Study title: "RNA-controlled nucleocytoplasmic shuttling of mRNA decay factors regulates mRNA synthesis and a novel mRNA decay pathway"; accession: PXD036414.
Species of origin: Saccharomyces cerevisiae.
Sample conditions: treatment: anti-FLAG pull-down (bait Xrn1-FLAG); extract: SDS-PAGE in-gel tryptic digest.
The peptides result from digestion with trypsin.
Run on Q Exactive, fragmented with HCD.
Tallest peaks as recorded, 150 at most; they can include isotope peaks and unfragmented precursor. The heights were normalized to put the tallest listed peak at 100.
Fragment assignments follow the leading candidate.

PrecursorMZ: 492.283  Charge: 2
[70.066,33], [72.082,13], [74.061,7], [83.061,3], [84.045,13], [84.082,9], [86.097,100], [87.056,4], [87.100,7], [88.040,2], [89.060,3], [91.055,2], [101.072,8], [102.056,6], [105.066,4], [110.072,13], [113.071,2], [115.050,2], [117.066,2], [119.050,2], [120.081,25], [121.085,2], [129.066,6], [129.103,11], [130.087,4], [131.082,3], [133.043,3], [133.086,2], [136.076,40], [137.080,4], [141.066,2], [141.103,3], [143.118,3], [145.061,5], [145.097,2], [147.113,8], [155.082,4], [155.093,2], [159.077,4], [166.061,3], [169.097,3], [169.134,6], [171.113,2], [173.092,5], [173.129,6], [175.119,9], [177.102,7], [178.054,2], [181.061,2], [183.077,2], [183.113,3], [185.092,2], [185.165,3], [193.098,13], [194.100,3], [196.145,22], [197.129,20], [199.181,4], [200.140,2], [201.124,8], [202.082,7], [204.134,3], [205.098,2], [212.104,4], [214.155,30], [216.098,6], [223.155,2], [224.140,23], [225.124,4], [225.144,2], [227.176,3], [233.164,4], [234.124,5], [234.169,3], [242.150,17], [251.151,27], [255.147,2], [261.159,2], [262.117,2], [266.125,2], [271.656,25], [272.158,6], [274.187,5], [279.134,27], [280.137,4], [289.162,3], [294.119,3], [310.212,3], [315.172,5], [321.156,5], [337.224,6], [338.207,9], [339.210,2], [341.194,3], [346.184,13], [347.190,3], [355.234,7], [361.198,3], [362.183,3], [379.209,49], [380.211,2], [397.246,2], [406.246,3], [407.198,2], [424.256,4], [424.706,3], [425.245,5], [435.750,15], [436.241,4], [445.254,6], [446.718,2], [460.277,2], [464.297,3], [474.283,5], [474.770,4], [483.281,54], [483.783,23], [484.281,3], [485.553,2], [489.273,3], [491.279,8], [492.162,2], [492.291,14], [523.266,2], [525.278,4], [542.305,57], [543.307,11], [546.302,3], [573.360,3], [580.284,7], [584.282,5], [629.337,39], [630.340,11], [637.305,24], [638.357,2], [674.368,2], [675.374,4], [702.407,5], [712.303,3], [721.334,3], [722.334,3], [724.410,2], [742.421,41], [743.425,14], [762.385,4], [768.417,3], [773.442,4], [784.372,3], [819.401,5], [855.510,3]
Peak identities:
  175.119 y1 +R
  289.162 y2 +N
  346.184 y3 +G
  445.254 y4 +V
  542.305 y5 +P
  271.656 y5++
  629.337 y6 +S
  315.172 y6++
  742.421 y7 +L
  855.510 y8 +L
  242.150 b2 +QL
  355.234 b3 +L
  525.278 y5-NH3
  724.410 y7-H2O
  224.140 b2-H2O
  225.124 b2-NH3
  337.224 b3-H2O
  338.207 b3-NH3
  424.256 b4-H2O
  101.072 a1
  214.155 a2
  483.281 p-H2O++
  169.134 internal PV-CO
  173.129 internal LS-CO
  183.113 internal LS-H2O
  185.092 internal SP
  197.129 internal PV
  199.181 internal LL-CO
  201.124 internal LS
  227.176 internal LL
  397.246 internal LSPV
  70.066 imm P
  72.082 imm V
  84.045 imm Q-NH3
  86.097 imm L/I
  87.056 imm N
  87.100 imm L/I M+1
  225.144 b2-H2O M+1
  272.158 y5++ M+1
  339.210 b3-NH3 M+1
  347.190 y3 M+1
  483.783 p-H2O++ M+1
  484.281 p-H2O++ M+2
  543.307 y5 M+1
  630.340 y6 M+1
  743.425 y7 M+1
Peptide matches: {"QLLSPVGNR": "90%"}
Modifications: none; Theoretical neutral mass: 982.5560 Da; Share of listed intensity explained: 53%; Bond coverage: 8 of 8; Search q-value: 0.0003; Organism: Saccharomyces cerevisiae; Measured neutral mass: 982.551 Da